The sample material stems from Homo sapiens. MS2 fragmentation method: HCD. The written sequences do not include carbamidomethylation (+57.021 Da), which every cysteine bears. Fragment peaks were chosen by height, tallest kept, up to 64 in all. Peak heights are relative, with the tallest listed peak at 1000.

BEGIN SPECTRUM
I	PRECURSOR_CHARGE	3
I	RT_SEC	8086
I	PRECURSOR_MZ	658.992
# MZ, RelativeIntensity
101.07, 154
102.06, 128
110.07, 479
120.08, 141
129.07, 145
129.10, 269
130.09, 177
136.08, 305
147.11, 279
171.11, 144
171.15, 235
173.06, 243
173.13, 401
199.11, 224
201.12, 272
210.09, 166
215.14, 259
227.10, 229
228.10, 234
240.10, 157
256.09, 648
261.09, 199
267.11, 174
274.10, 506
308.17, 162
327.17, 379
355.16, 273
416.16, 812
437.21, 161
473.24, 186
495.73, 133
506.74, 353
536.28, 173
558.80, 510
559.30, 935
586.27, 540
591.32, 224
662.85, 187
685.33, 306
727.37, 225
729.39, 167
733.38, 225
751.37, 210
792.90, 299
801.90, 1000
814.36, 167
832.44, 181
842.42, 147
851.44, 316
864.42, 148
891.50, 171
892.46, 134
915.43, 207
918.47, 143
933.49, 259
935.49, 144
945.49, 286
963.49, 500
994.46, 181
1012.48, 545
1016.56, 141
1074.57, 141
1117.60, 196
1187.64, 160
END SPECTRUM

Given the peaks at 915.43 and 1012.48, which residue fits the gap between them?
For a gap of 97.05, the match is proline (P), with residue mass 97.05.

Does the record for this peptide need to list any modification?
No, there is none to report.

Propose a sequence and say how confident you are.
DGTVTVRYAPTEVGLHEM [very strong]

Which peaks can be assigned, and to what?
imm(E) at 102.06; imm(H) at 110.07; imm(Y) at 136.08; internal GL at 171.11; b_2 at 173.06; internal TV-CO at 173.13; internal PT at 199.11; internal TV at 201.12; b_3-H2O at 256.09; y_2-H2O at 261.09; internal HE at 267.11; b_3 at 274.10; internal GLH at 308.17; b_4-H2O at 355.16; y_3 at 416.16; b_9-H2O^2+ at 473.24; y_9^2+ at 506.74; y_5 at 586.27; y_6 at 685.33; b_7 at 729.39; y_13^2+ at 751.37; y_14-H2O^2+ at 792.90; y_14^2+ at 801.90; y_15-H2O^2+ at 842.42; y_15^2+ at 851.44; b_8 at 892.46; y_8 at 915.43; b_9 at 963.49; y_9-H2O at 994.46; y_9 at 1012.48

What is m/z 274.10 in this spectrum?
You are looking at b_3 at m/z 274.10, which corresponds to the first 3 residues (DGT), charge 1+.

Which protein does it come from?
Filamin-B (FLNB, O75369), residues 1781 to 1798.

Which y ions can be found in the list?
y3, y5, y6, y8, y9, y13, y14 and y15.